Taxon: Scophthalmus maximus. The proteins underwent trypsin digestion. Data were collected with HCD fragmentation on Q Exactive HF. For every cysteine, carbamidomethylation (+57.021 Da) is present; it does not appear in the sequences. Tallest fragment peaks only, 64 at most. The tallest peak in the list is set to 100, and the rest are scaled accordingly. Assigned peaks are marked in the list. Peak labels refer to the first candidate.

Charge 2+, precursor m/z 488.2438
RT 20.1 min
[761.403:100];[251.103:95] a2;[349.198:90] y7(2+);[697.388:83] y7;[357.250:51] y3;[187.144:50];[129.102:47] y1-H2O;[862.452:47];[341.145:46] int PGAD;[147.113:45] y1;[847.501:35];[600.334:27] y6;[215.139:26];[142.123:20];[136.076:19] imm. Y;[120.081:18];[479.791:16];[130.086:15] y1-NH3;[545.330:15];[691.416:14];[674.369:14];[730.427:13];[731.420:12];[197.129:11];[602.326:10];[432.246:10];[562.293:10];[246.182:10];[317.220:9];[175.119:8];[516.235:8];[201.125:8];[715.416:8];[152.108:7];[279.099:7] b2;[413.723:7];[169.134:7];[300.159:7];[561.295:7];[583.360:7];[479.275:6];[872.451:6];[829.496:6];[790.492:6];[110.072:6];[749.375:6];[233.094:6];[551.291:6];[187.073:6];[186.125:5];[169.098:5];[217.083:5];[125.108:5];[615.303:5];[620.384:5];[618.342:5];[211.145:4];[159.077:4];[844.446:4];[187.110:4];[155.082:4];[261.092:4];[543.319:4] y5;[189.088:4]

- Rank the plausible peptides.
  {"DYPGADPLK": 0.99}
Probably mixed in: KGVAINFVK (2+), giving 186.125 [b2] | 246.182 [y2] | 583.360 [b6] | 691.416 [y6] | 730.427 [b7] | 829.496 [b8] | 847.501 [y8]